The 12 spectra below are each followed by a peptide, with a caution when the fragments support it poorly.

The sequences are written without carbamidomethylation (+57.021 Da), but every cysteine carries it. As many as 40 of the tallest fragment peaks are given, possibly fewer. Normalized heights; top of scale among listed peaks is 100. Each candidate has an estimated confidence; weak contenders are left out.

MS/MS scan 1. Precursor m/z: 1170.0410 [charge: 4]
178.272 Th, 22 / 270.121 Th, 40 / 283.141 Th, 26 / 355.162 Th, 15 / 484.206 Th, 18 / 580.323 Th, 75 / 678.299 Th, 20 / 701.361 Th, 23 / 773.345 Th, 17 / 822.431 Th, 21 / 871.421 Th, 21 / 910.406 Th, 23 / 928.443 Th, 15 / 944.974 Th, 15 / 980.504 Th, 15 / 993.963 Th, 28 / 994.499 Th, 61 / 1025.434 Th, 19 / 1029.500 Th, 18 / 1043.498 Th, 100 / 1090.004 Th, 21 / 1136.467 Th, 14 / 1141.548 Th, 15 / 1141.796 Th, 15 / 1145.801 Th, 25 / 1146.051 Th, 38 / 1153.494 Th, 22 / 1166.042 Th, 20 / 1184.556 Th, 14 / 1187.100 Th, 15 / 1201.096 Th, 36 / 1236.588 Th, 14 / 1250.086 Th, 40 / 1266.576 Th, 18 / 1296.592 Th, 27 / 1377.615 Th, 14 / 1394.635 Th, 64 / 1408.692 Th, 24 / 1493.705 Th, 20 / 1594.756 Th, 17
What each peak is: none made
Possible peptides: no peptide assigned

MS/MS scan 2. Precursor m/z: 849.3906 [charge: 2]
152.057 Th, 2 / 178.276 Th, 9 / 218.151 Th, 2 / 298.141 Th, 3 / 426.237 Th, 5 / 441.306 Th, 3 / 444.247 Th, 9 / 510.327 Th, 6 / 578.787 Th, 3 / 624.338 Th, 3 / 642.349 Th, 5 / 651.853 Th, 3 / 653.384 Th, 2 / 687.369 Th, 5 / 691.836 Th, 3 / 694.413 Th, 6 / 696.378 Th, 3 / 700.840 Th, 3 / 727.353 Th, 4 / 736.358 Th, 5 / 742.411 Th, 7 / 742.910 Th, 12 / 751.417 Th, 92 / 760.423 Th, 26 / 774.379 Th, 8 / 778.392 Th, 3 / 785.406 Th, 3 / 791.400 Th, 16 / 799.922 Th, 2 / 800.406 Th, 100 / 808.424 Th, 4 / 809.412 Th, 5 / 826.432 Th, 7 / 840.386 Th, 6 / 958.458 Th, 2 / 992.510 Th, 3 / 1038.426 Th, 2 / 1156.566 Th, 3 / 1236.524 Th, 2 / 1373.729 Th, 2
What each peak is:
- y2, 218.151
- y4, 444.247
- y6, 642.349
- y8, 826.432
- b3, 441.306
- y4-H2O, 426.237
- y6-H2O, 624.338
- y8-H2O, 808.424
- y8-NH3, 809.412
- y10-H3PO4, 992.510
- b4-H3PO4, 510.327
- b6-H3PO4, 774.379
- b8-H3PO4, 958.458
- b8-H2O, 1038.426
- b10-H3PO4, 1156.566
- b10-H2O, 1236.524
- b10-H3PO4++, 578.787
- b12-H3PO4++, 691.836
- b13-H3PO4++, 727.353
- precursor-H3PO4++, 800.406
- precursor-H2O++, 840.386
- int(PEA), 298.141
Possible peptides:
1) RKRS[+79.9663]PS[+79.9663]PSPTPEAK (fairly confident)
2) RKRS[+79.9663]PSPS[+79.9663]PTPEAK (doubtful)
Elemental formula: C65H114N22O27P2

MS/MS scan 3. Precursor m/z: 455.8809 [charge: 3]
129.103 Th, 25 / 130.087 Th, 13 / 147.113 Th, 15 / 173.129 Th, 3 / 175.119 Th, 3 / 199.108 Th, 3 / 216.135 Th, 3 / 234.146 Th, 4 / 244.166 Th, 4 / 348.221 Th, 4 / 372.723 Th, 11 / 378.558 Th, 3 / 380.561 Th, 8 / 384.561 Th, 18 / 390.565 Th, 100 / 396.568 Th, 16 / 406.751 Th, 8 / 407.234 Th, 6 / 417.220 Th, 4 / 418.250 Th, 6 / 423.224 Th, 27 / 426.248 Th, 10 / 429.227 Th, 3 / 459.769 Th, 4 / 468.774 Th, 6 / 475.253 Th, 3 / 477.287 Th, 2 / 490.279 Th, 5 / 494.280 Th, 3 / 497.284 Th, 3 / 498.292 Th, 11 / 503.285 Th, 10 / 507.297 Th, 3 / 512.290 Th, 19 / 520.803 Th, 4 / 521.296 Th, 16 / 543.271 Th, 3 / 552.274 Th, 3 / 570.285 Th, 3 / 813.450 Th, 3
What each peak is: none made
Possible peptides: not identified

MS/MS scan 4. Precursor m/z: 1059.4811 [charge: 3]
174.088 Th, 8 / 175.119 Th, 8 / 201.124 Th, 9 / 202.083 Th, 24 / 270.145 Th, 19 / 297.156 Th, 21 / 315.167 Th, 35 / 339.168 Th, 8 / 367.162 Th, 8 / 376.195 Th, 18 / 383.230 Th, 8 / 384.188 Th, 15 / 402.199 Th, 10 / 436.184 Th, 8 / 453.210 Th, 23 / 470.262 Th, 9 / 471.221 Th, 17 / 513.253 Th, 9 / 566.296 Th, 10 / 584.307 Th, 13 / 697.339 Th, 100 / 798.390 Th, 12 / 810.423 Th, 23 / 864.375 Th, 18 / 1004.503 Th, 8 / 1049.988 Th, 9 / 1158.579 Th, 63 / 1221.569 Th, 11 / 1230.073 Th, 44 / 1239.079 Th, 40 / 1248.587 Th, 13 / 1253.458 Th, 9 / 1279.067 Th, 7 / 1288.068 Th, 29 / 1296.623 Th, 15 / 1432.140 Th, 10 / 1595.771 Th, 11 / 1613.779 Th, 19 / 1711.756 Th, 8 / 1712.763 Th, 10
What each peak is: none made
Possible peptides: unassigned

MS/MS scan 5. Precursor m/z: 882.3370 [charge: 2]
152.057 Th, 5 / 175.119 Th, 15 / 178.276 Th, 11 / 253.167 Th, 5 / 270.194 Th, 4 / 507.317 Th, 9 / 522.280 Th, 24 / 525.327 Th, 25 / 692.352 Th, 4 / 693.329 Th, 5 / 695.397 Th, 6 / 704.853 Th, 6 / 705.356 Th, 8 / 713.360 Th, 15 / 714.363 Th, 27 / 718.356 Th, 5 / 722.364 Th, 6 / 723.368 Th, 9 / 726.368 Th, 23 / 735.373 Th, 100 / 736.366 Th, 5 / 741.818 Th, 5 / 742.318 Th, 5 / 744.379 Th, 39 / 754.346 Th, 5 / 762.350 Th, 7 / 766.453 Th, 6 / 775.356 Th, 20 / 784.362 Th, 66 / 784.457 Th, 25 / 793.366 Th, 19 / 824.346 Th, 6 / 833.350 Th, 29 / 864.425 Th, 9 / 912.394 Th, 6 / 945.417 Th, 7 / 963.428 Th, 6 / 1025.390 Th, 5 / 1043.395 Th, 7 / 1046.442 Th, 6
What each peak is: none made
Possible peptides: no reliable match

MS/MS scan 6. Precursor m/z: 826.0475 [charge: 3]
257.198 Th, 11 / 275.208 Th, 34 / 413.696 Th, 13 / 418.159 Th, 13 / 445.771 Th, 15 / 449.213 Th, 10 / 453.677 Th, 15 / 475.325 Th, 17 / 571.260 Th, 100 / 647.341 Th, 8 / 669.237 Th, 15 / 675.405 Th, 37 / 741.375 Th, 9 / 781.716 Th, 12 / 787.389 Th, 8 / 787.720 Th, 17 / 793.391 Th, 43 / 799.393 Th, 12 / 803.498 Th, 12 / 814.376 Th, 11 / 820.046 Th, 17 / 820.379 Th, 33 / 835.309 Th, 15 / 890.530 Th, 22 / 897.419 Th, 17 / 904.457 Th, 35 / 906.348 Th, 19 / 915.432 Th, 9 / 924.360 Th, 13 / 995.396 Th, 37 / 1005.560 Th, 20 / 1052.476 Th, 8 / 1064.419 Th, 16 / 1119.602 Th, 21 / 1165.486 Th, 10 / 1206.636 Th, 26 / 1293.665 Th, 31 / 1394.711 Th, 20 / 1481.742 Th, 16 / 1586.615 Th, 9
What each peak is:
- y2, 275.208
- y4, 475.325
- y6, 675.405
- y7, 803.498
- y8, 890.530
- y8++, 445.771
- y9, 1005.560
- y10, 1119.602
- y11, 1206.636
- y12, 1293.665
- y12++, 647.341
- y13, 1394.711
- y14, 1481.742
- y14++, 741.375
- y18++, 904.457
- b6, 669.237
- b9, 924.360
- b10, 995.396
- b16, 1586.615
- y2-H2O, 257.198
- b6-H3PO4, 571.260
- b8-H2O, 835.309
- b8-H2O++, 418.159
- b9-H2O, 906.348
- b9-H3PO4++, 413.696
- b9-H2O++, 453.677
- b10-H3PO4, 897.419
- b10-H3PO4++, 449.213
- b11-H2O, 1064.419
- b22-H3PO4++, 1052.476
- precursor-H3PO4+++, 793.391
- precursor-H2O+++, 820.046
- precursor-NH3+++, 820.379
Possible peptides:
1) SSGRNS[+79.9663]PSAASTSSNDSKAETVKK (leaning)
2) SS[+79.9663]GRNSPSAASTSSNDSKAETVKK (doubtful)

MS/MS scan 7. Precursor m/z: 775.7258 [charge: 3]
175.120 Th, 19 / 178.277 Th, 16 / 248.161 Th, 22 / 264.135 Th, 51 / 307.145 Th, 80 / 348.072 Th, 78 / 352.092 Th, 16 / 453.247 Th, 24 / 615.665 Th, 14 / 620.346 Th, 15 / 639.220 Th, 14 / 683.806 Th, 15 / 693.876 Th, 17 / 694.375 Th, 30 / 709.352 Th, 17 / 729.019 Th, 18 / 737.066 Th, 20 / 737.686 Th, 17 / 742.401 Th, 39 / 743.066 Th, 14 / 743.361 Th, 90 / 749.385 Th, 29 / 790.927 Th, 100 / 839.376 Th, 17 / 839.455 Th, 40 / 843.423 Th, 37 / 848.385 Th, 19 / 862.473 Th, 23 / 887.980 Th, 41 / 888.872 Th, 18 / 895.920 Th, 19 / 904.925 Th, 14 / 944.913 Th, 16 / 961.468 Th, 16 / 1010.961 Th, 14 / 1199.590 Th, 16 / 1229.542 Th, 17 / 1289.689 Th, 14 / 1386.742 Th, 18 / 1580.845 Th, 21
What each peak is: none made
Possible peptides: none found

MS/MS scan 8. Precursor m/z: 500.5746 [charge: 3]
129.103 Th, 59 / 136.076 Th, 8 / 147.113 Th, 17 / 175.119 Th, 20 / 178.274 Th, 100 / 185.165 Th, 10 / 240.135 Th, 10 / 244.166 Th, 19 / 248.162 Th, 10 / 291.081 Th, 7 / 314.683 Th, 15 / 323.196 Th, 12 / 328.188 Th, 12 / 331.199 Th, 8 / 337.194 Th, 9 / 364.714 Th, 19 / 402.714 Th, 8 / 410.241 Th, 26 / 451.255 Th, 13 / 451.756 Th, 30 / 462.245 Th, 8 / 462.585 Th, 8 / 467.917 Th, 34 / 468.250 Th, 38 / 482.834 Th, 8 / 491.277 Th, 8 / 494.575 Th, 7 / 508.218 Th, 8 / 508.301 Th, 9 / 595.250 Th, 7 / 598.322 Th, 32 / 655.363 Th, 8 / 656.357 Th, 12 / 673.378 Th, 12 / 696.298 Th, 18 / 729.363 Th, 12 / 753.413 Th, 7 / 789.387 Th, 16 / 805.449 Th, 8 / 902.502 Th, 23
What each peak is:
- y1, 147.113
- y2, 244.166
- y4, 508.218
- y5, 595.250
- y6, 696.298
- b6, 673.378
- b6++, 337.194
- b7++, 402.714
- y1-H2O, 129.103
- y4-H3PO4, 410.241
- y6-H3PO4, 598.322
- y7-H3PO4, 729.363
- b5-H2O, 508.301
- b6-H2O, 655.363
- b6-NH3, 656.357
- b6-H2O++, 328.188
- precursor-H3PO4+++, 467.917
- precursor-H2O+++, 494.575
- precursor-H3PO4+++ 13C, 468.250
Possible peptides:
1) KRGPSFMTSPS[+79.9663]PK (fairly confident)
2) KRGPSFMTS[+79.9663]PSPK (doubtful)
Elemental formula: C62H103N18O21PS

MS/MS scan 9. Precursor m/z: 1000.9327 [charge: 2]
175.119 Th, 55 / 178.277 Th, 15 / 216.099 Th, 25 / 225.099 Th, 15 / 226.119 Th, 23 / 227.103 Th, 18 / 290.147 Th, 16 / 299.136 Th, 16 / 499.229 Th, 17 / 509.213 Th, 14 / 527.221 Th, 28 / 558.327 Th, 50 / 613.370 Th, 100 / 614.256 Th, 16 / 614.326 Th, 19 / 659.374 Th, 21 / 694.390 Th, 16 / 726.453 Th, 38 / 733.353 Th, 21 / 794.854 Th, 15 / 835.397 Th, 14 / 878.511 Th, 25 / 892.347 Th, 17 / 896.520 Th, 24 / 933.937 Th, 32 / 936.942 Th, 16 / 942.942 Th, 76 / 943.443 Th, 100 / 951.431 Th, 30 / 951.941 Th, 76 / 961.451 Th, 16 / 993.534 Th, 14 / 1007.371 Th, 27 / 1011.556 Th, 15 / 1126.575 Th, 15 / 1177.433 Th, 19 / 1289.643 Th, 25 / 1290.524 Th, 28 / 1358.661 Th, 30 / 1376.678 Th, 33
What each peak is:
- y1, 175.119
- y2, 290.147
- y5, 613.370
- y6, 726.453
- b2, 216.099
- b5, 527.221
- b6, 614.256
- b8, 892.347
- b9, 1007.371
- y8-H3PO4, 896.520
- y9-H3PO4, 1011.556
- y10-H3PO4, 1126.575
- y11-H3PO4, 1289.643
- y12-H3PO4, 1376.678
- b5-H2O, 509.213
- b11-H3PO4, 1177.433
- b12-H3PO4, 1290.524
- a5, 499.229
- precursor-H3PO4++, 951.941
- int(SH), 225.099
Possible peptides:
1) SQSSHSYDDS[+79.9663]TLPLIDR (tentative)
2) SQSSHSYDDST[+79.9663]LPLIDR (doubtful)

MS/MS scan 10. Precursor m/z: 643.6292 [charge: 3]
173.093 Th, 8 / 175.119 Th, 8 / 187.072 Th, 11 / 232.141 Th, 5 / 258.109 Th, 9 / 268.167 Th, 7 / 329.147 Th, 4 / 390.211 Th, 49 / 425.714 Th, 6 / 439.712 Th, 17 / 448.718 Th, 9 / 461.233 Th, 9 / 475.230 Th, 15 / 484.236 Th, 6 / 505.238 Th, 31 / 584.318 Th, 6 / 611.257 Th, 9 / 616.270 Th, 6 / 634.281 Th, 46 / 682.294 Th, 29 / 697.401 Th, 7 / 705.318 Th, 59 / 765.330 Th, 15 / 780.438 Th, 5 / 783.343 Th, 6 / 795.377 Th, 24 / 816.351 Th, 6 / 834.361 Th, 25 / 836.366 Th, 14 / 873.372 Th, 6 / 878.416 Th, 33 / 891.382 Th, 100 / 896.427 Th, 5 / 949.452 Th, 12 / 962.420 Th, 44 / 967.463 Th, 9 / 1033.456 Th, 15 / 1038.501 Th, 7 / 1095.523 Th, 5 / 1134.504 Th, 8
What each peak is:
- y1, 175.119
- y2, 232.141
- y4, 390.211
- y5, 505.238
- y6, 634.281
- y7, 705.318
- y8, 834.361
- y9, 891.382
- y10, 962.420
- y11, 1033.456
- y12, 1134.504
- b5, 611.257
- b6, 682.294
- b7, 795.377
- b8, 896.427
- b8++, 448.718
- b9, 967.463
- b9++, 484.236
- b10, 1038.501
- b11, 1095.523
- y6-H2O, 616.270
- y8-H2O, 816.351
- y9-H2O, 873.372
- b6-H3PO4, 584.318
- b7-H3PO4, 697.401
- b8-H2O, 878.416
- b8-H2O++, 439.712
- b9-H2O, 949.452
- b9-H2O++, 475.230
- int(TA), 173.093
- int(GE), 187.072
- int(AGE), 258.109
- int(AAGE), 329.147
Possible peptides:
1) SRS[+79.9663]TVALTAAGEAEDGTGR (tentative)
2) SRST[+79.9663]VALTAAGEAEDGTGR (doubtful)
3) S[+79.9663]RSTVALTAAGEAEDGTGR (doubtful)

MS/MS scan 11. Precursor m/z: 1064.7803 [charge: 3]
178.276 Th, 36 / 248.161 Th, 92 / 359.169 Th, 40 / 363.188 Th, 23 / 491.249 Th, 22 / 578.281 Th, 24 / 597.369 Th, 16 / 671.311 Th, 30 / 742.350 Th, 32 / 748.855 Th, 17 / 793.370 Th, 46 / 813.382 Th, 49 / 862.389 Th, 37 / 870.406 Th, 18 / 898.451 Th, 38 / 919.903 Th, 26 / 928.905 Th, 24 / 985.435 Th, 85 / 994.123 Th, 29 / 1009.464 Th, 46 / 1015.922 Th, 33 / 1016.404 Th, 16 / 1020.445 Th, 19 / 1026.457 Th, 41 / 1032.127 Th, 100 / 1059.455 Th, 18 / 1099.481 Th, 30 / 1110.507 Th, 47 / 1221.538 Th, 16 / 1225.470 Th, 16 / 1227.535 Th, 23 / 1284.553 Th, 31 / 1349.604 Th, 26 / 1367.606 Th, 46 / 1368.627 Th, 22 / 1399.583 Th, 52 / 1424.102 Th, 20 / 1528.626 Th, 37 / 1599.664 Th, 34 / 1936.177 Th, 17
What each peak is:
- y2, 248.161
- y3, 363.188
- y4, 491.249
- y5, 578.281
- y8, 793.370
- b3, 359.169
- b6, 671.311
- b7, 742.350
- b8, 813.382
- b9, 870.406
- b10, 985.435
- b11, 1099.481
- b12, 1227.535
- b13, 1284.553
- b14, 1399.583
- b15, 1528.626
- b16, 1599.664
- b18++, 928.905
- y9-H3PO4, 862.389
- y10-H3PO4, 1009.464
- y11-H3PO4, 1110.507
- y13-H3PO4, 1367.606
- b18-H2O++, 919.903
- b28-H3PO4++, 1424.102
- precursor-H3PO4+++, 1032.127
- y13-H3PO4 13C, 1368.627
Possible peptides:
1) DSRPSQAAGDNQGDEAKEQTFS[+79.9663]GGTSQDTK (fairly confident)
Elemental formula: C123H195N40O58P

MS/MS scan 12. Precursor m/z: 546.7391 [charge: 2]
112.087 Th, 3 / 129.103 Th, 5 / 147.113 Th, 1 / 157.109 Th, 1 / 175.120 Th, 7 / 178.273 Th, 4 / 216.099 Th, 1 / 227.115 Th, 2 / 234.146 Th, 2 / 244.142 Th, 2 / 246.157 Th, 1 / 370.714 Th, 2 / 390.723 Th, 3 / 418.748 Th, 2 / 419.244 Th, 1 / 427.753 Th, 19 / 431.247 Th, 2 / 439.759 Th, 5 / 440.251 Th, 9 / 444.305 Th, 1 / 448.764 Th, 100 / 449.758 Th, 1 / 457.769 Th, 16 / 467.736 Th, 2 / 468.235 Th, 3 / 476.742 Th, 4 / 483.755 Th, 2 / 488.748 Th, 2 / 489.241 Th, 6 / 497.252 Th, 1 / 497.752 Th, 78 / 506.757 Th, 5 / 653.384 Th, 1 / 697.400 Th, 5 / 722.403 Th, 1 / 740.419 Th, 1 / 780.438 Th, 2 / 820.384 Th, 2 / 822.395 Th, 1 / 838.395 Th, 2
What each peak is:
- y1, 175.120
- b2, 244.142
- y1-H2O, 157.109
- y7-H3PO4, 838.395
- b2-NH3, 227.115
- b6-H3PO4, 653.384
- b7-H3PO4, 820.384
- precursor-H3PO4++, 497.752
- imm. R-NH3, 112.087
Possible peptides:
1) RSLS[+79.9663]ARS[+79.9663]R (tentative)
2) RS[+79.9663]LSARS[+79.9663]R (tentative)

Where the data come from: Organisms in this study: Saccharomyces cerevisiae and Homo sapiens. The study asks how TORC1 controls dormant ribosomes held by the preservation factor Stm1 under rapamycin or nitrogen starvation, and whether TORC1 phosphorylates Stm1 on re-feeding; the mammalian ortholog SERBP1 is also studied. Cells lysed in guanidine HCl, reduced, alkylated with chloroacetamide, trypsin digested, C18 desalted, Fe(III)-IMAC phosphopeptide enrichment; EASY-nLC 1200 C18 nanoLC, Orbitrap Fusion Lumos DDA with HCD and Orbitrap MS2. For these measurements the instrument was Orbitrap Fusion Lumos.